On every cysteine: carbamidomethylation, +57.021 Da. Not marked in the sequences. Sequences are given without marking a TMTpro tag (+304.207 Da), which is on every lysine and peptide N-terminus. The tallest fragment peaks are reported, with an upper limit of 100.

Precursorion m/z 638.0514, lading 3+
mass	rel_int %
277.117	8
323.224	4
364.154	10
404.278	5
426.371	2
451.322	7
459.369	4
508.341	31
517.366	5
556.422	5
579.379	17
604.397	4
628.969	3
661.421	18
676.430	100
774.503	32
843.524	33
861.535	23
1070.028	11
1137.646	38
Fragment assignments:
* 451.322 = y1
* 508.341 = y2
* 579.379 = y3
* 676.430 = y4
* 404.278 = b1
* 517.366 = b2
* 604.397 = b3
* 661.421 = b4
* 774.503 = b5
* 861.535 = b6
* 1137.646 = b8
* 843.524 = b6-H2O
* 277.117 = int FE
Match: VLSGISFEVPAGK (high)
Modified residues: only the fixed ones | Formula: C76[13C]14H148N16[15N]4O24 | Matched intensity: 89% | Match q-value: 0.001 | Organism: Homo sapiens | Neutral mass: 1911.132 Da | Order not shown by the fragments: F7-E8

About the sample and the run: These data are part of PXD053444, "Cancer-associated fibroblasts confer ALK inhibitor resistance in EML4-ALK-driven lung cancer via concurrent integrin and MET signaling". The biological source of the sample is Homo sapiens. Sample details: run type: fraction series; extract: whole proteome (no phospho-enrichment); tmt channels: vehicle (DMSO) or ALK inhibitor (AL1), monoculture or coculture with fibroblasts, 4 replicates each; fraction: 01. Enzyme used for proteolysis: trypsin. Instrument of acquisition: Q Exactive.